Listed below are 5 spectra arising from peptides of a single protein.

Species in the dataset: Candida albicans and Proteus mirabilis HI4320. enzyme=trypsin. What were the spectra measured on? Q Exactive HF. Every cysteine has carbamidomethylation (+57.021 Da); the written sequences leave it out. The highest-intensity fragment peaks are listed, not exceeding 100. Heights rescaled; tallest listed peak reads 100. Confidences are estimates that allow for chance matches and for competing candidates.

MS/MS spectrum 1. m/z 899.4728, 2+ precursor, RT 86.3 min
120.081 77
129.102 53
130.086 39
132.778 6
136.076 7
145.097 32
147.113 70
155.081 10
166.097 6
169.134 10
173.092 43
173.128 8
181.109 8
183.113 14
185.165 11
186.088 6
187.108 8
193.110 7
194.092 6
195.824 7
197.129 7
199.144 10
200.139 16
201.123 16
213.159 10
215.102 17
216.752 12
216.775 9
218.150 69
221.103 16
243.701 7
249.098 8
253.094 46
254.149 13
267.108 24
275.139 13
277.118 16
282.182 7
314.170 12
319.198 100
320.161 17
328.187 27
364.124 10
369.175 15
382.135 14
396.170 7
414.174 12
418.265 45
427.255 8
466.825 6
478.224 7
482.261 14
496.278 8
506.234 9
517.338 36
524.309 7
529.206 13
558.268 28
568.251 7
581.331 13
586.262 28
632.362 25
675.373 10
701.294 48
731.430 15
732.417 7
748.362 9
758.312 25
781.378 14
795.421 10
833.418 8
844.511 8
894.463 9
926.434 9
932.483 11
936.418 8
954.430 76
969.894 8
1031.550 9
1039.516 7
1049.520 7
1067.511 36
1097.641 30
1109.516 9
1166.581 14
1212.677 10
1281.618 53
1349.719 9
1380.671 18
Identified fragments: 147.113 y1, 218.150 y2, 319.198 y3, 418.265 y4, 517.338 y5, 632.362 y6, 731.430 y7, 844.511 y8, 1097.641 y11, 1212.677 y12, 675.373 y13++, 173.092 b2, 320.161 b3, 586.262 b5, 701.294 b6, 758.312 b7, 954.430 b9, 1067.511 b10, 1166.581 b11, 1281.618 b12, 1380.671 b13, 129.102 y1-H2O, 130.086 y1-NH3, 200.139 y2-H2O, 201.123 y2-NH3, 155.081 b2-H2O, 568.251 b5-H2O, 936.418 b9-H2O, 1049.520 b10-H2O, 145.097 a2, 558.268 a5, 926.434 a9, 1039.516 a10, 169.134 PV-CO internal, 185.165 VI-CO internal, 187.108 VD-CO internal, 197.129 PV internal, 199.144 VV internal, 213.159 VI internal, 215.102 VD internal, 249.098 EH-H2O internal, 253.094 HD internal, 254.149 GPV internal, 267.108 EH internal, 277.118 FE internal, 314.170 VDV internal, 328.187 IVD internal, 364.124 EHD-H2O internal, 369.175 DGPV internal, 382.135 EHD internal, 414.174 FEH internal, 427.255 VIVD internal, 524.309 PVIVD internal, 529.206 FEHD internal, 120.081 F immonium
Rank 1: TAFEHDGPVIVDVVTAK
Assignment confidence: 0.99

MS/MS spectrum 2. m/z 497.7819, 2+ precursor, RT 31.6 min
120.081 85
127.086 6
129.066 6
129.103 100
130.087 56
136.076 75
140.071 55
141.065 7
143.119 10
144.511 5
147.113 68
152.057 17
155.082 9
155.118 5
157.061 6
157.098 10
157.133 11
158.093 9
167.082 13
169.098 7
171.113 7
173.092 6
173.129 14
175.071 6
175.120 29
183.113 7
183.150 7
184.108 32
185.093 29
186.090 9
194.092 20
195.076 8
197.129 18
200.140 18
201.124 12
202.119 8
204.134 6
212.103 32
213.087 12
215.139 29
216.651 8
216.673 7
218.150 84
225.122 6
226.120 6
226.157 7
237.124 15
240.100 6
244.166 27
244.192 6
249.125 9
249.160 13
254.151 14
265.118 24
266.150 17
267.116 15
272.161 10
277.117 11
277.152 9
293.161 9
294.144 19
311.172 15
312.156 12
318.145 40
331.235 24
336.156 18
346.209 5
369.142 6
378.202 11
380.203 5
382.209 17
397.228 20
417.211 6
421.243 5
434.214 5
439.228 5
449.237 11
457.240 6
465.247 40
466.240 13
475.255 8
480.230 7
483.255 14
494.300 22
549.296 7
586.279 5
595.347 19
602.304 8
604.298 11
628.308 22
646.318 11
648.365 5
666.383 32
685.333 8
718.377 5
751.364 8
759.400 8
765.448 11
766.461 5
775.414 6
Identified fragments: 147.113 y1, 218.150 y2, 331.235 y3, 494.300 y4, 595.347 y5, 666.383 y6, 765.448 y7, 129.103 y1-H2O, 130.087 y1-NH3, 200.140 y2-H2O, 201.124 y2-NH3, 212.103 b2-H2O, 213.087 b2-NH3, 311.172 b3-H2O, 312.156 b3-NH3, 382.209 b4-H2O, 483.255 b5-H2O, 646.318 b6-H2O, 759.400 b7-H2O, 202.119 a2, 254.151 TVA-H2O internal, 272.161 TVA internal, 318.145 ATY-H2O internal, 336.156 ATY internal, 378.202 TYI internal, 449.237 ATYI internal, 136.076 Y immonium
Rank 1: QTVATYIAK
Assignment confidence: 0.99
Likely also present: ELFEEQAK (2+), giving 346.209 y3, 475.255 y4, 604.298 y5, 751.364 y6

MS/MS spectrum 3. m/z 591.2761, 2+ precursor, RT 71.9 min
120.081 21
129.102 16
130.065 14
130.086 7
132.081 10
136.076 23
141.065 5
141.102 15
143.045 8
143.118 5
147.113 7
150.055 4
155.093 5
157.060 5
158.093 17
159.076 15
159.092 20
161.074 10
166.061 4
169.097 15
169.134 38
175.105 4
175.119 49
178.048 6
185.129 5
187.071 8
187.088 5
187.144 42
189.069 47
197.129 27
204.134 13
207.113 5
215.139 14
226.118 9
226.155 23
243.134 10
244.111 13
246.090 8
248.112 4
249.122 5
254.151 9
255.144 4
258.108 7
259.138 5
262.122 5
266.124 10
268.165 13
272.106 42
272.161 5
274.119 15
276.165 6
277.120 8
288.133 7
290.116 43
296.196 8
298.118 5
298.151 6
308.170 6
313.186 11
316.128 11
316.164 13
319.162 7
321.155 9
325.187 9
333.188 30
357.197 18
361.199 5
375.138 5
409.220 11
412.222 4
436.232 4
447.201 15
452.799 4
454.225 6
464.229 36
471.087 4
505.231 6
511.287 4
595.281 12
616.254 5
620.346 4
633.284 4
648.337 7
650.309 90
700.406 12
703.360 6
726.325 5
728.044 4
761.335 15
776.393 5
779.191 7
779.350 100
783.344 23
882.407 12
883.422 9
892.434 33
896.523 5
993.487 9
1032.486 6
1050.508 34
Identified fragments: 175.119 y1, 276.165 y2, 333.188 y3, 464.229 y4, 650.309 y5, 779.350 y6, 892.434 y7, 993.487 y8, 1050.508 y9, 189.069 b2, 290.116 b3, 158.093 y1-NH3, 259.138 y2-NH3, 316.164 y3-NH3, 447.201 y4-NH3, 633.284 y5-NH3, 761.335 y6-H2O, 1032.486 y9-H2O, 272.106 b3-H2O, 161.074 a2, 262.122 a3, 141.065 GT-H2O internal, 159.076 GT internal, 187.144 TI-CO internal, 197.129 TI-H2O internal, 215.139 TI internal, 243.134 IE internal, 254.151 GTI-H2O internal, 272.161 GTI internal, 288.133 EW-CO internal, 298.118 EW-H2O internal, 316.128 EW internal, 159.092 W immonium
Rank 1: MGTIEWMGTR
Assignment confidence: 0.99

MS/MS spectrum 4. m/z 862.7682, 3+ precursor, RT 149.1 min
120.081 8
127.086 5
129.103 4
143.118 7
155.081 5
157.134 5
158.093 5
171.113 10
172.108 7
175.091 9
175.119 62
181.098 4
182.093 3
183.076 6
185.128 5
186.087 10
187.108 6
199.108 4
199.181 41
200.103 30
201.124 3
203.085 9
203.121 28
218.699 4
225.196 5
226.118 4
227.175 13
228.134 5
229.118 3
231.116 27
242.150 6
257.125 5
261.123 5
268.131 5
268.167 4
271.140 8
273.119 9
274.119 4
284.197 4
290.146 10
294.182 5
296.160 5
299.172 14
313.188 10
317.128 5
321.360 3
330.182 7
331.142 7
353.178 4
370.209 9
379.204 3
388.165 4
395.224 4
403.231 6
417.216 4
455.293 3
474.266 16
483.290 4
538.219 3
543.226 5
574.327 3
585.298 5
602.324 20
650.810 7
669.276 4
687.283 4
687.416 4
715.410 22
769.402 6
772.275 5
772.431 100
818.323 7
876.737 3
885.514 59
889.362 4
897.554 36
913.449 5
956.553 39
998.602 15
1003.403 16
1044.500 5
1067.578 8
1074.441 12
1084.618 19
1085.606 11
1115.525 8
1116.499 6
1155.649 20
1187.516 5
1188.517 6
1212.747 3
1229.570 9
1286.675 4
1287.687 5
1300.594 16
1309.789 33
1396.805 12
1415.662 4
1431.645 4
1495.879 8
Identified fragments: 175.119 y1, 290.146 y2, 403.231 y3, 474.266 y4, 602.324 y5, 715.410 y6, 772.431 y7, 885.514 y8, 956.553 y9, 1084.618 y10, 1155.649 y11, 1286.675 y12, 227.175 b2, 284.197 b3, 769.402 b7, 913.449 b9, 1044.500 b10, 1115.525 b11, 1229.570 b12, 1300.594 b13, 650.810 b13++, 1431.645 b14, 158.093 y1-NH3, 273.119 y2-NH3, 585.298 y5-NH3, 1067.578 y10-NH3, 199.181 a2, 143.118 IG-CO internal, 157.134 AI-CO internal, 171.113 IG internal, 172.108 AQ-CO internal, 175.091 MA-CO internal, 185.128 AI internal, 186.087 AN internal, 200.103 AQ internal, 201.124 LD-CO internal, 203.085 MA internal, 229.118 LD internal, 242.150 IQ internal, 257.125 ANA internal, 271.140 AQA internal, 299.172 GIQ internal, 313.188 QAI internal, 317.128 MAN internal, 331.142 MAQ internal, 370.209 QAIG internal, 388.165 MANA internal, 120.081 F immonium, 1287.687 y12 13C
Rank 1: LIGSFNHGSMANAMAQAIGIQALDR
Assignment confidence: 0.99
Likely also present: MVVSPTLTPILAQSLR (2+), giving 231.116 b2, 330.182 b3, 417.216 b4, 574.327 y5, 687.416 y6, 897.554 y8, 998.602 y9, 1309.789 y12, 1495.879 y14

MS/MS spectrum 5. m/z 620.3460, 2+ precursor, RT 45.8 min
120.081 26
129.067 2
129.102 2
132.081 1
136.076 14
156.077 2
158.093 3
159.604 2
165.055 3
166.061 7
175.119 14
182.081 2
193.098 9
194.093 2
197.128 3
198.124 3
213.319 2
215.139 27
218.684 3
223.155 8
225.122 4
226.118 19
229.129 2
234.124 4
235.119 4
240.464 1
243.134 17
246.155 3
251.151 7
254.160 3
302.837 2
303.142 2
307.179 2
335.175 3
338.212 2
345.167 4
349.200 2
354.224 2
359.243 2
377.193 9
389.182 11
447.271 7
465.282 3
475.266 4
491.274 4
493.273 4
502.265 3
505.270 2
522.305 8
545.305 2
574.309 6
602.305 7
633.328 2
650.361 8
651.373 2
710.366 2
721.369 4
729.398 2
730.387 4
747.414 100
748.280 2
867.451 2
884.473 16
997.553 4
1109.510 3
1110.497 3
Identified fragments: 175.119 y1, 246.155 y2, 359.243 y3, 522.305 y4, 650.361 y5, 747.414 y6, 884.473 y7, 997.553 y8, 243.134 b2, 493.273 b4, 158.093 y1-NH3, 229.129 y2-NH3, 505.270 y4-NH3, 633.328 y5-NH3, 730.387 y6-NH3, 867.451 y7-NH3, 225.122 b2-H2O, 338.212 b3-H2O, 475.266 b4-H2O, 215.139 a2, 465.282 a4, 198.124 PQ-CO internal, 223.155 IH-CO internal, 226.118 PQ internal, 235.119 HP internal, 251.151 IH internal, 389.182 PQY internal, 502.265 PQYL internal, 136.076 Y immonium
Rank 1: ELIHPQYLAR
Assignment confidence: 0.99

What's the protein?
Pyruvate dehydrogenase [ubiquinone] (poxB, B4F191, Proteus mirabilis).

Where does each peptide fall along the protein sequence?
QTVATYIAK (4-12), MGTIEWMGTR (40-49), ELIHPQYLAR (357-366), LIGSFNHGSMANAMAQAIGIQALDR (401-425), TAFEHDGPVIVDVVTAK (515-531).

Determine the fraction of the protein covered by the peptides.
71/574 residues (12%).